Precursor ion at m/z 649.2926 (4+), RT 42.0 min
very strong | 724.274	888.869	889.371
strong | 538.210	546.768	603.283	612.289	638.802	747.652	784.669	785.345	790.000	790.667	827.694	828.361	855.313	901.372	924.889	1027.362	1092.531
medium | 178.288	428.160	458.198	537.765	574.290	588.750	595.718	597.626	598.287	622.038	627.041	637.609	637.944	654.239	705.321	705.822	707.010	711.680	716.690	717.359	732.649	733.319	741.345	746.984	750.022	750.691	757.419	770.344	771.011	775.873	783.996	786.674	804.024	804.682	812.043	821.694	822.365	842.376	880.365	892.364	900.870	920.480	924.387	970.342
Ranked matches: unassigned
Measured neutral mass: 2593.141 Da

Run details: Organism(s): Homo sapiens. Sample conditions: material: recombinant osteopontin in vitro digest; treatment: ADAMTS8 digestion. Protease for the digest: trypsin. Instrument: Orbitrap Fusion Lumos; fragmentation: CID.